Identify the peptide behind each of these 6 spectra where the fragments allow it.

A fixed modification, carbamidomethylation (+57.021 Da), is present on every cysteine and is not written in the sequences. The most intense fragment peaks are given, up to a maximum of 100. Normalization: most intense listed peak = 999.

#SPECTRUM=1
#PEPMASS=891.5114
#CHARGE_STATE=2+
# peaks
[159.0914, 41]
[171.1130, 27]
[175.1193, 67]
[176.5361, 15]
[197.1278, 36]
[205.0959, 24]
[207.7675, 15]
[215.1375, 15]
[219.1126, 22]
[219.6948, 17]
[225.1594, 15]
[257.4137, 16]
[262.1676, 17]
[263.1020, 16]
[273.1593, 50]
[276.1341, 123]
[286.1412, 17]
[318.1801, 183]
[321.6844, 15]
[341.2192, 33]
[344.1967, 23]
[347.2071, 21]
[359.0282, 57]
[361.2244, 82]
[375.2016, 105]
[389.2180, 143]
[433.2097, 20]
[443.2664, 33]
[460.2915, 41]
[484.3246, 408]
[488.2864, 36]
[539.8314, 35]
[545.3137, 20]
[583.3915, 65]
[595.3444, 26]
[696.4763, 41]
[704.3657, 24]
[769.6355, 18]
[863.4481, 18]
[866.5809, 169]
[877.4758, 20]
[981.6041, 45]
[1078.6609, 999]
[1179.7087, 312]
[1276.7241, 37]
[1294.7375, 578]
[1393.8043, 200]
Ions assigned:
175.12 → y1 +R
484.32 → y4 +PVI
583.39 → y5 +V
696.48 → y6 +L
866.58 → y8 +GL
981.60 → y9 +D
1078.66 → y10 +P
539.83 → y10(2+)
1179.71 → y11 +T
1294.74 → y12 +D
1393.80 → y13 +V
171.11 → b2 +IG
318.18 → b3 +F
389.22 → b4 +A
488.29 → b5 +V
704.37 → b7 +DT
1276.72 → y12-H2O
361.22 → a4
460.29 → a5
197.13 → internal VP
205.10 → internal GF
219.11 → internal FA
276.13 → internal GFA
286.14 → internal AVD
375.20 → internal GFAV
433.21 → internal FAVD
595.34 → internal PDGLLV
Suggested sequence: IGFAVDTPDGLLVPVIR (prob. 99%)
Precursor mass error: -0.3 ppm
Protein match: Dihydrolipoyllysine-residue acetyltransferase component of pyruvate dehydrogenase complex (aceF, Q59638)
Protein's organism: Pseudomonas aeruginosa
Specificity: one end was not made by the enzyme

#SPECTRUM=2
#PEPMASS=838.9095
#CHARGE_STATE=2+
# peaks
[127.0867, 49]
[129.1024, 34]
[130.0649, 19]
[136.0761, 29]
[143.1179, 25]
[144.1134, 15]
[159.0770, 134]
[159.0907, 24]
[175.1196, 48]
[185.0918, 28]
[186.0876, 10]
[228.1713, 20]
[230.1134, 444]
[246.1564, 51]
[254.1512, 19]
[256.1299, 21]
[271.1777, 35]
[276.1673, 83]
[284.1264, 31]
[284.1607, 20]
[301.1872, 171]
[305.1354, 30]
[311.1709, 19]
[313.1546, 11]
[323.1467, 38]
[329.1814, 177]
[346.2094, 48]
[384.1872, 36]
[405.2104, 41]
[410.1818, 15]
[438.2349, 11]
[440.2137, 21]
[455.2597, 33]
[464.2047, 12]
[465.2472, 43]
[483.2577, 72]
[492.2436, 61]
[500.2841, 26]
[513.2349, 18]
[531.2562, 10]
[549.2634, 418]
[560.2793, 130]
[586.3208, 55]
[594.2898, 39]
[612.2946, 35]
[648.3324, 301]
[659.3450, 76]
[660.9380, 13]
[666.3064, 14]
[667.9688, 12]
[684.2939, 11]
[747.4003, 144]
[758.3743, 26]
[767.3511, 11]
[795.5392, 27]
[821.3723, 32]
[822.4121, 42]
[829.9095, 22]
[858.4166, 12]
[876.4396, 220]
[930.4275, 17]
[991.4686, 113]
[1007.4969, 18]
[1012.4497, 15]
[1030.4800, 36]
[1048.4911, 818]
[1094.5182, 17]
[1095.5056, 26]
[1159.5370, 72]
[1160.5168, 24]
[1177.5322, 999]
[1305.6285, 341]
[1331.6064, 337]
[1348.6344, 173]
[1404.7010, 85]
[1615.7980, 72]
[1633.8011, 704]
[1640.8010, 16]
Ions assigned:
175.12 → y1 +R
276.17 → y2 +T
405.21 → y3 +E
492.24 → y4 +S
549.26 → y5 +G
648.33 → y6 +V
747.40 → y7 +V
876.44 → y8 +E
991.47 → y9 +D
1048.49 → y10 +G
1177.53 → y11 +E
1348.63 → y12 +K(carb)
159.08 → b2 +TG
230.11 → b3 +A
329.18 → b4 +V
500.28 → b5 +K(carb)
930.43 → b9
531.26 → y5-H2O
1030.48 → y10-H2O
1159.54 → y11-H2O
1160.52 → y11-NH3
1331.61 → y12-NH3
666.31 → y12-NH3(2+)
311.17 → b4-H2O
483.26 → b5-NH3
612.29 → b6-NH3
1012.45 → b10-NH3
301.19 → a4
829.91 → precursor-H2O(2+)
271.18 → internal VK(carb)
Suggested sequence: TGAVK(carb)EGDEVVGSETR (prob. 90%)
Precursor mass error: +1.9 ppm
Protein match: Protein RecA (recA, P08280)
Protein's organism: Pseudomonas aeruginosa

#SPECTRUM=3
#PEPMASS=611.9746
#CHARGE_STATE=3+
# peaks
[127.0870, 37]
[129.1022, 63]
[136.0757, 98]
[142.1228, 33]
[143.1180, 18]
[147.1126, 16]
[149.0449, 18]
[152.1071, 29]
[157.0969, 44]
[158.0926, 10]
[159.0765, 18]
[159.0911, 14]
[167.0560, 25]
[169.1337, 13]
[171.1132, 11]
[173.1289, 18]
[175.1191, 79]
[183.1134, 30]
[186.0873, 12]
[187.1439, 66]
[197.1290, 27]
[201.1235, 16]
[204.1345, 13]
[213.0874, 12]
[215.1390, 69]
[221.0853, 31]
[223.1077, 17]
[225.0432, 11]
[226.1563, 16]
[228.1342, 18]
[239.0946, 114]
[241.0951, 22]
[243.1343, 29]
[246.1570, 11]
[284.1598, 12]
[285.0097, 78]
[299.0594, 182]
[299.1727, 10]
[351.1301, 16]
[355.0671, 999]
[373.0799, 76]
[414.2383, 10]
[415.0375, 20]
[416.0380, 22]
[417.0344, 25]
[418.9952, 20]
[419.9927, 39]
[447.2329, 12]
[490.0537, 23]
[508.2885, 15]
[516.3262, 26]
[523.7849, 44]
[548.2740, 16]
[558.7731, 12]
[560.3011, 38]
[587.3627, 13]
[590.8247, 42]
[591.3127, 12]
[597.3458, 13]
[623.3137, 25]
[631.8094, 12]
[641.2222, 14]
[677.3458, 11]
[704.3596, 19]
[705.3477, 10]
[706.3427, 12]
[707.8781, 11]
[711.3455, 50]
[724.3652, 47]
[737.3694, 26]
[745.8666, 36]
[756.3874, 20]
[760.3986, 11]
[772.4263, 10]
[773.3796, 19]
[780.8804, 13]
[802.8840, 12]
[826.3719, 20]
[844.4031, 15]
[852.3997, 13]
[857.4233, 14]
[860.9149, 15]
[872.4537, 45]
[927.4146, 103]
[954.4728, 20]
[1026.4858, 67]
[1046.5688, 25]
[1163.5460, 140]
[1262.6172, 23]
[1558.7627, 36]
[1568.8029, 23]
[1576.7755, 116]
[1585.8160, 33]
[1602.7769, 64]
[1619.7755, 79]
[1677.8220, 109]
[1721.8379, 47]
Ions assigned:
175.12 → y1 +R
447.23 → y4 +NAS
548.27 → y5 +T
711.35 → y6 +Y
826.37 → y7 +D
927.41 → y8 +T
1026.49 → y9 +V
1163.55 → y10 +H
1262.62 → y11 +V
631.81 → y11(2+)
745.87 → y13(2+) +GK(carb)
1619.78 → y14 +E
860.91 → y15(2+) +T
215.14 → b2 +LT
158.09 → y1-NH3
852.40 → y15-NH3(2+)
197.13 → b2-H2O
187.14 → a2
136.08 → immonium Y
Suggested sequence: LTEGK(carb)VHVTDYTNASR (prob. 85%)
Precursor mass error: +0.2 ppm
Protein match: Glycerol kinase 2 (glpK2, Q51390)
Protein's organism: Pseudomonas aeruginosa

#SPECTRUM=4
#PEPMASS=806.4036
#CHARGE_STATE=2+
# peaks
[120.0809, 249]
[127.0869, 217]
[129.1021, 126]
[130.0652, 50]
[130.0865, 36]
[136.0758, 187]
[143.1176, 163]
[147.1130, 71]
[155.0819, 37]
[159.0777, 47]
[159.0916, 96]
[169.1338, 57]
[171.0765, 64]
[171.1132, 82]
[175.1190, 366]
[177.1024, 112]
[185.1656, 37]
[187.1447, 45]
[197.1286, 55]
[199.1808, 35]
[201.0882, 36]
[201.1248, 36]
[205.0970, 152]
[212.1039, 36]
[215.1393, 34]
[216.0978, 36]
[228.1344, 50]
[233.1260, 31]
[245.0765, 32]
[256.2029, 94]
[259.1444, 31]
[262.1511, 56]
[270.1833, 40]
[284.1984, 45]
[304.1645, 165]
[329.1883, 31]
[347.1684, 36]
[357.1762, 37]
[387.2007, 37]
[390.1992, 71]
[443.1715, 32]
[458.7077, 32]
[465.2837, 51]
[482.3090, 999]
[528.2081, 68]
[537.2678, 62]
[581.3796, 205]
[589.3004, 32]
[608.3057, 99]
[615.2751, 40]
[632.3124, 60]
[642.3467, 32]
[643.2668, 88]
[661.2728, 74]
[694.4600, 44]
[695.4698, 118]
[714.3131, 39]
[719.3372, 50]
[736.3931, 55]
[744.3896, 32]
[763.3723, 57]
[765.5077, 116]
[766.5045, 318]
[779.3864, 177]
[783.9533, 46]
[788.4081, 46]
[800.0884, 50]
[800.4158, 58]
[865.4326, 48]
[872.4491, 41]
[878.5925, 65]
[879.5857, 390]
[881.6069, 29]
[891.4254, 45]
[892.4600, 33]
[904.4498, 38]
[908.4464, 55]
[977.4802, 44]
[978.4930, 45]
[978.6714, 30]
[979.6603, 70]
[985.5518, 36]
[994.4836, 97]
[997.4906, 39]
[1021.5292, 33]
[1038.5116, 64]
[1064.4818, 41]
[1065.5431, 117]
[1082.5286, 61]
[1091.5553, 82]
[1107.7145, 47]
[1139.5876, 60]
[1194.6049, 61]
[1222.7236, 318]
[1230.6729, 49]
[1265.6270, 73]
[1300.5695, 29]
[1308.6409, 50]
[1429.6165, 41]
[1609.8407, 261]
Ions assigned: none made
Suggested sequence: not identified

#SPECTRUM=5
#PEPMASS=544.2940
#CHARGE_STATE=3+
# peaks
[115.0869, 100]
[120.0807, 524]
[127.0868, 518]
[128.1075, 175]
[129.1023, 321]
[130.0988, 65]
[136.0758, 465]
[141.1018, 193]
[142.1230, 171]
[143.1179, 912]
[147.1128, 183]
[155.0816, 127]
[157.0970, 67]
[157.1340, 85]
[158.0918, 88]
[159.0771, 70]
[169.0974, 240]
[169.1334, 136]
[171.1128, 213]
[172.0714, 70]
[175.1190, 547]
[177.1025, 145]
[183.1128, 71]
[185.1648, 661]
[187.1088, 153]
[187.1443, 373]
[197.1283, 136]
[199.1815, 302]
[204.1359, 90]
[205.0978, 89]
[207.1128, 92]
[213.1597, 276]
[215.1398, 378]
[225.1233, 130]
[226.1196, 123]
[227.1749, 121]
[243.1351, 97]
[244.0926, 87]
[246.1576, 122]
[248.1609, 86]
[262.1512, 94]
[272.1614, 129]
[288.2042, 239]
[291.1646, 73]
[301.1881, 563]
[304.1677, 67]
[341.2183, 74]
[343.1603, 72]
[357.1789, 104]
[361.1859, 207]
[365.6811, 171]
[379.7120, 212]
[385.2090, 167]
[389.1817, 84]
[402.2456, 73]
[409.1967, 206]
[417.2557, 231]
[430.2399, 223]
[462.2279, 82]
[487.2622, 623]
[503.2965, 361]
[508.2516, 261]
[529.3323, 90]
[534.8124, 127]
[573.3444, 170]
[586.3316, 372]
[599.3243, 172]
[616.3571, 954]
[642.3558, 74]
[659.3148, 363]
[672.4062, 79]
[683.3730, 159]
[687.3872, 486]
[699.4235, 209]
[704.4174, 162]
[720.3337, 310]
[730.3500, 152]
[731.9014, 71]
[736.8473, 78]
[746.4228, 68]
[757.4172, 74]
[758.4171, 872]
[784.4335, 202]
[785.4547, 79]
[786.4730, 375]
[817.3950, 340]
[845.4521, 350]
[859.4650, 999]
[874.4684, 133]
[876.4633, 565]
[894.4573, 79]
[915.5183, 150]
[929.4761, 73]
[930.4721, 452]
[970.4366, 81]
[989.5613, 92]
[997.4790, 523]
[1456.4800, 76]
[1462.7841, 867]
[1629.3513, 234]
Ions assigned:
175.12 → y1 +R
417.26 → y3 +AK(carb)
616.36 → y5 +AQ
687.39 → y6 +A
758.42 → y7 +A
379.71 → y7(2+)
929.48 → y9 +GN
215.14 → b2 +LT
158.09 → y1-NH3
599.32 → y5-NH3
197.13 → b2-H2O
187.14 → a2
226.12 → internal PAG
389.18 → internal PAGY
136.08 → immonium Y
Suggested sequence: LTPAGYVGNAAAQAK(carb)R (prob. 40%)

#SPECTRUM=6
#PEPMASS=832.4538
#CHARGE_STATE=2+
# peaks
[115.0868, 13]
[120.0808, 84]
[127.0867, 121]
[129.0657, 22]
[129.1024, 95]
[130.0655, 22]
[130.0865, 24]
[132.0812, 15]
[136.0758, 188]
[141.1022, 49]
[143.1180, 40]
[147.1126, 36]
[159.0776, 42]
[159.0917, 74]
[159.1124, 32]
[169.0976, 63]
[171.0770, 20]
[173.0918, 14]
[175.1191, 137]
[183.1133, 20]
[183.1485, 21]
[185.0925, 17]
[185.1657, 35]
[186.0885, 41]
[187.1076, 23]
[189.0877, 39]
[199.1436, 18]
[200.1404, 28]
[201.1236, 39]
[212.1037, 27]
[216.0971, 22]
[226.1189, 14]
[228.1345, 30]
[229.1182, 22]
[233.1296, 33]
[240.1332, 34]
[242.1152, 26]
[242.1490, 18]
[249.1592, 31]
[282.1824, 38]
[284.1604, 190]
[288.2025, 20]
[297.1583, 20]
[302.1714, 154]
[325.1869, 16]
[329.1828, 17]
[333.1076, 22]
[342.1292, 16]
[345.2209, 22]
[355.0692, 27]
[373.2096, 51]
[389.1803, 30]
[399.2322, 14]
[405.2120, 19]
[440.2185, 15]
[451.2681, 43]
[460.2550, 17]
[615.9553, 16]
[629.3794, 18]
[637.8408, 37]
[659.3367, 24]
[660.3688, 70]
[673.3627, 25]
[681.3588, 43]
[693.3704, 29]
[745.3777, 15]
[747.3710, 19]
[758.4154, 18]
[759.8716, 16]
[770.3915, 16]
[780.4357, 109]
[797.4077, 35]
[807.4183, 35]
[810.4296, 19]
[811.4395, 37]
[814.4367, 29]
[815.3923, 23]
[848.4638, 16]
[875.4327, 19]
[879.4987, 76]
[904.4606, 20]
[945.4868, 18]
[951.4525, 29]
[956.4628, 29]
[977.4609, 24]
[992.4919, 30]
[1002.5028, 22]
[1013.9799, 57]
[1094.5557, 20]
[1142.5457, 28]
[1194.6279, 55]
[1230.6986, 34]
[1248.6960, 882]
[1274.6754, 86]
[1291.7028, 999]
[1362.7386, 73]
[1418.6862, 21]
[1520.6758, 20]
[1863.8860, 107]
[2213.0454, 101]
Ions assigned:
175.12 → y1 +R
288.20 → y2 +L
451.27 → y3 +Y
681.36 → y5 +TE
780.44 → y6 +V
879.50 → y7 +V
1291.70 → y11
1362.74 → y12 +A
189.09 → b2 +TS
302.17 → b3 +L
373.21 → b4 +A
1274.68 → y11-NH3
637.84 → y11-NH3(2+)
673.36 → y12-NH3(2+)
171.08 → b2-H2O
284.16 → b3-H2O
141.10 → internal AP-CO
169.10 → internal AP
183.11 → internal SL-H2O
199.14 → internal VV
201.12 → internal SL
226.12 → internal APG
242.12 → internal PGS
282.18 → internal LAP
136.08 → immonium Y
Suggested sequence: TSLAPGSK(carb)VVTEYLR (prob. 90%)
Precursor mass error: -0.6 ppm

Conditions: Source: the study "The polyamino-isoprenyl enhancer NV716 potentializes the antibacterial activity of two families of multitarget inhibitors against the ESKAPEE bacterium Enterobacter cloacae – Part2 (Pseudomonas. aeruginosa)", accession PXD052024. Sample: Pseudomonas aeruginosa BWHPSA046. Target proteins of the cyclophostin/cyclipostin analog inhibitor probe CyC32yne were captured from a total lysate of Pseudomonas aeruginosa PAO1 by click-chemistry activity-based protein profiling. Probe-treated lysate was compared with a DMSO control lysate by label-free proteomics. Cleavage enzyme: trypsin. For these measurements the instrument was Q Exactive Plus. These are deconvoluted peaks, so an ion of higher charge, the precursor included, can appear at its 1+ m/z.